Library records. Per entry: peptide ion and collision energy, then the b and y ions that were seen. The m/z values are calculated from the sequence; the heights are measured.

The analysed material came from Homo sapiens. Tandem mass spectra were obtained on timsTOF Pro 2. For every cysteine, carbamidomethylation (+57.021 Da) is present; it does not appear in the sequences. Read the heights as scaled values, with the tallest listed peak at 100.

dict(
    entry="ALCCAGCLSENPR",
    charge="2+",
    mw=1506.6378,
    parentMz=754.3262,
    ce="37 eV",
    mass=[1323.524,1163.493,1003.463,932.425,906.363,875.404,715.373,633.248,602.289,576.227,515.257,505.190,386.215,345.159,272.172],
    abundance=[25,65,14,47,27,43,55,10,100,38,53,57,63,98,57],
    ion=["y11","y10","y9","y8","b8","y7","y6","b6","y5","b5","y4","b4","y3","b3","y2"]
)

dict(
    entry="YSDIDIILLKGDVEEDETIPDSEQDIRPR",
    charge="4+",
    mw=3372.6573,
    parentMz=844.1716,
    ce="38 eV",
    mass=[1445.789,1325.681,1277.635,1221.093,1212.597,1164.551,1100.504,1014.479,964.945,900.424,835.903,778.389,713.868,663.344,606.802,594.241,541.357,479.214,392.725,366.130,271.182],
    abundance=[10,17,9,34,31,19,27,35,39,100,17,26,20,8,8,22,17,18,63,74,45],
    ion=["b13","y11","y22^2+","y21^2+","y10","y20^2+","y19^2+","y17^2+","y16^2+","y15^2+","y14^2+","y13^2+","y12^2+","y11^2+","y10^2+","b5","y4","b4","y6^2+","b3","y4^2+"]
)

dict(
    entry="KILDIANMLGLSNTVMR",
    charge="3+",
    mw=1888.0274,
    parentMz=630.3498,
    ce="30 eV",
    mass=[1069.607,899.502,877.456,768.461,707.350,620.318],
    abundance=[32,100,46,37,32,55],
    ion=["b10","b8","y8","b7","y6","y5"]
)

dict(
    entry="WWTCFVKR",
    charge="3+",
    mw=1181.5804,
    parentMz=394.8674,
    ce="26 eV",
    mass=[810.429,709.381,549.351,405.718,402.282,355.194,303.214],
    abundance=[32,58,90,28,100,41,58],
    ion=["y6","y5","y4","y6^2+","y3","y5^2+","y2"]
)

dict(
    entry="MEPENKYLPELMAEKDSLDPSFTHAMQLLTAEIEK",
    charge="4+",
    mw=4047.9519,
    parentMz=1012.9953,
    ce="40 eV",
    mass=[1287.641,1175.634,1123.554,1117.521,1060.008,1044.594,1005.471,908.469,389.239],
    abundance=[42,100,82,36,16,28,61,33,28],
    ion=["y23^2+","y10","y20^2+","b19^2+","b18^2+","y9","b8","y16^2+","y3"]
)